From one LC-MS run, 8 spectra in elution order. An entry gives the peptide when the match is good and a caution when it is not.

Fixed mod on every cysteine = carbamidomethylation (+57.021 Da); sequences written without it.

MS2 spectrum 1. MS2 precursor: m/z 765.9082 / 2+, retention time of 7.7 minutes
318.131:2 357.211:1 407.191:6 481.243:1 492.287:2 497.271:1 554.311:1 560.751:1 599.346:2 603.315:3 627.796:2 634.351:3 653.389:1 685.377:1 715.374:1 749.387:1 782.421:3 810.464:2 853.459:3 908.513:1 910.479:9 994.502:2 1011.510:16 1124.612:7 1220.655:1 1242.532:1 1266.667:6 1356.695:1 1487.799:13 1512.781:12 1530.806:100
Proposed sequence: YTAAITGAEGK[+43.0058]IHR
How sure: 85%
PTMs: carbamylation on K11
Calculated mass: 1529.7950 Da
Error: +4.4 ppm
Matched intensity: 21%
Organism: Escherichia coli
Assigned peaks:
318.131 2 none
357.211 1 internal TAAI
407.191 6 b4
481.243 1 none
492.287 2 none
497.271 1 y9-H2O^2+
554.311 1 none
560.751 1 none
599.346 2 none
603.315 3 b6-H2O
627.796 2 none
634.351 3 none
653.389 1 y5
685.377 1 none
715.374 1 none
749.387 1 b8
782.421 3 y6
810.464 2 none
853.459 3 y7
908.513 1 none
910.479 9 y8
994.502 2 y9-NH3
1011.510 16 none
1124.612 7 y10
1220.655 1 none
1242.532 1 none
1266.667 6 y12
1356.695 1 b13
1487.799 13 none
1512.781 12 none
1530.806 100 none

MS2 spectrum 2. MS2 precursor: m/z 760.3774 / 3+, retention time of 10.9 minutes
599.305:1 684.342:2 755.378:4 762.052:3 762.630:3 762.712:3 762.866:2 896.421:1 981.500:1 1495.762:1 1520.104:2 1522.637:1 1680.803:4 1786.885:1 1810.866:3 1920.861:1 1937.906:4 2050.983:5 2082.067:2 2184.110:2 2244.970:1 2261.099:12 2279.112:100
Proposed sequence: EVLQEPDNHHVSAEDLYKR
How sure: 60%
Assigned peaks:
599.305 1 b5
684.342 2 none
755.378 4 none
762.052 3 none
762.630 3 none
762.712 3 none
762.866 2 none
896.421 1 y15-H2O^2+
981.500 1 y8
1495.762 1 none
1520.104 2 none
1522.637 1 none
1680.803 4 y14
1786.885 1 none
1810.866 3 none
1920.861 1 y16-NH3
1937.906 4 y16
2050.983 5 y17
2082.067 2 none
2184.110 2 none
2244.970 1 none
2261.099 12 none
2279.112 100 precursor

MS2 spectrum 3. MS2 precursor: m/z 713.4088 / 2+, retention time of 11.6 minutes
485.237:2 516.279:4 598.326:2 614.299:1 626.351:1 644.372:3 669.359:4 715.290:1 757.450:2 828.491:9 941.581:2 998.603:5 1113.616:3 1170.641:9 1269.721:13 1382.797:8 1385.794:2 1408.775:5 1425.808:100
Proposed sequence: [+43.0058]-IVGDGIAIKPTGNK
How sure: 90%
PTMs: carbamylation on the N-terminus
Calculated mass: 1424.7987 Da
Error: +3.0 ppm
Matched intensity: 89%
Organism: Escherichia coli
Assigned peaks:
485.237 2 b5
516.279 4 y5
598.326 2 b6
614.299 1 none
626.351 1 none
644.372 3 y6
669.359 4 b7
715.290 1 none
757.450 2 y7
828.491 9 y8
941.581 2 y9
998.603 5 y10
1113.616 3 y11
1170.641 9 y12
1269.721 13 y13
1382.797 8 none
1385.794 2 none
1408.775 5 none
1425.808 100 precursor

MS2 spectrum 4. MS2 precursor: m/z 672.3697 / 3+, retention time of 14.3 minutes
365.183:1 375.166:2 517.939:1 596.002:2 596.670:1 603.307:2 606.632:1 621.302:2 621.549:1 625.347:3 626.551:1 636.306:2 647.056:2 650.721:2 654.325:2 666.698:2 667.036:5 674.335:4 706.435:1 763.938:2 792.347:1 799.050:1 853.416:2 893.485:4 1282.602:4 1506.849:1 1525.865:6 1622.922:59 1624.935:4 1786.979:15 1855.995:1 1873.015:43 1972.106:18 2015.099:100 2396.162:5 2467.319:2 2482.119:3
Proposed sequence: [+43.0058]-VSYPIYHIDNIVKPVSK
How sure: 40%
Assigned peaks:
365.183 1 a3
375.166 2 b3-H2O
517.939 1 none
596.002 2 y15^3+
596.670 1 none
603.307 2 b5
606.632 1 none
621.302 2 none
621.549 1 none
625.347 3 none
626.551 1 none
636.306 2 none
647.056 2 none
650.721 2 none
654.325 2 none
666.698 2 precursor-NH3^3+
667.036 5 none
674.335 4 none
706.435 1 none
763.938 2 none
792.347 1 none
799.050 1 none
853.416 2 none
893.485 4 y15^2+
1282.602 4 none
1506.849 1 none
1525.865 6 y13
1622.922 59 y14
1624.935 4 none
1786.979 15 none
1855.995 1 y16-NH3
1873.015 43 y16
1972.106 18 none
2015.099 100 none
2396.162 5 none
2467.319 2 none
2482.119 3 none

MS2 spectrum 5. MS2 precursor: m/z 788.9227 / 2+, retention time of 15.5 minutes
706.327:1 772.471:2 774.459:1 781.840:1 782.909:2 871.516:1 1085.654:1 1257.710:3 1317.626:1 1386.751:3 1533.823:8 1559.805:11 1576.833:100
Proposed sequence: [+43.0058]-FEGDTLVNRIELK
How sure: 40%
Assigned peaks:
706.327 1 none
772.471 2 y6
774.459 1 none
781.840 1 none
782.909 2 none
871.516 1 y7
1085.654 1 y9
1257.710 3 y11
1317.626 1 b11
1386.751 3 y12
1533.823 8 none
1559.805 11 none
1576.833 100 precursor

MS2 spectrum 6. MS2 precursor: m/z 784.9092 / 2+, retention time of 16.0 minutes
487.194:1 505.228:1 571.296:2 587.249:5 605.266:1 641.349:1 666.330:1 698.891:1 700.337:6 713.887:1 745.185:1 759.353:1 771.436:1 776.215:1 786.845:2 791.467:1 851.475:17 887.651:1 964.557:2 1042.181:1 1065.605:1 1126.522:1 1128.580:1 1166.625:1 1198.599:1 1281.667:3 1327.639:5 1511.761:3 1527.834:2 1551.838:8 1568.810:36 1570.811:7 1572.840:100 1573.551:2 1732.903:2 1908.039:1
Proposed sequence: [+43.0058]-MIDTTLPLTDIHR
How sure: 30%
Assigned peaks:
487.194 1 none
505.228 1 none
571.296 2 none
587.249 5 b5-H2O
605.266 1 b5
641.349 1 y5
666.330 1 none
698.891 1 none
700.337 6 b6-H2O
713.887 1 none
745.185 1 none
759.353 1 none
771.436 1 none
776.215 1 none
786.845 2 none
791.467 1 none
851.475 17 y7
887.651 1 none
964.557 2 y8
1042.181 1 none
1065.605 1 y9
1126.522 1 none
1128.580 1 none
1166.625 1 none
1198.599 1 none
1281.667 3 y11
1327.639 5 none
1511.761 3 none
1527.834 2 none
1551.838 8 none
1568.810 36 precursor
1570.811 7 none
1572.840 100 none
1573.551 2 none
1732.903 2 none
1908.039 1 none

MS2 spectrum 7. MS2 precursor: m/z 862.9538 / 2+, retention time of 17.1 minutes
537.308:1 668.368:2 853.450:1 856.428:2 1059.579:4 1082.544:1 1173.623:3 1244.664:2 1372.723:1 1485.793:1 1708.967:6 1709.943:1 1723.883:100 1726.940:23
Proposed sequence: ATGLDALFDATIKEMK as its M+1 isotope
How sure: 55%
Assigned peaks:
537.308 1 none
668.368 2 none
853.450 1 precursor-H2O^2+
856.428 2 none
1059.579 4 none
1082.544 1 y9
1173.623 3 none
1244.664 2 none
1372.723 1 none
1485.793 1 none
1708.967 6 none
1709.943 1 none
1723.883 100 precursor
1726.940 23 none

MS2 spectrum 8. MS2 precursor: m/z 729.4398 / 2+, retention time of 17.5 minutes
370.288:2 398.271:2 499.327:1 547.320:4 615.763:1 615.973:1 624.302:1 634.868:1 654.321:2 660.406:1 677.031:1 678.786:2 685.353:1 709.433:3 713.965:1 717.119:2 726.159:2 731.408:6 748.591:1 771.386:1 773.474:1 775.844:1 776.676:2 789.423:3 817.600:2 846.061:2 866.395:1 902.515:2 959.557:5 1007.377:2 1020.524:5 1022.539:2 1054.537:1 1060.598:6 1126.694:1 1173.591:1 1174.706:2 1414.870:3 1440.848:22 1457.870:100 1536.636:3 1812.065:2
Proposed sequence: K[+43.0058]LLTGELLTLASR
How sure: 35%
Assigned peaks:
370.288 2 a3
398.271 2 b3
499.327 1 b4
547.320 4 y5
615.763 1 none
615.973 1 none
624.302 1 none
634.868 1 none
654.321 2 none
660.406 1 y6
677.031 1 none
678.786 2 none
685.353 1 none
709.433 3 none
713.965 1 none
717.119 2 none
726.159 2 none
731.408 6 none
748.591 1 none
771.386 1 none
773.474 1 y7
775.844 1 none
776.676 2 none
789.423 3 none
817.600 2 none
846.061 2 none
866.395 1 none
902.515 2 y8
959.557 5 y9
1007.377 2 none
1020.524 5 none
1022.539 2 none
1054.537 1 none
1060.598 6 y10
1126.694 1 none
1173.591 1 none
1174.706 2 none
1414.870 3 none
1440.848 22 none
1457.870 100 precursor
1536.636 3 none
1812.065 2 none

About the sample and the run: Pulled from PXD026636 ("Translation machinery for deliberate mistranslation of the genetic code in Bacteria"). The sample material stems from Escherichia coli. Affinity-purified GFP-mCherry from E. coli; reduction, alkylation, trypsin and chymotrypsin digestion; nanoElute nanoLC on 15 cm C18 column, 21 min gradient; timsTOF Pro with trapped ion mobility. Experimental condition: material: affinity-purified GFP-mCherry reporter protein; extract: trypsin and chymotrypsin digest. Enzyme used for proteolysis: trypsin. Acquired on timsTOF Pro.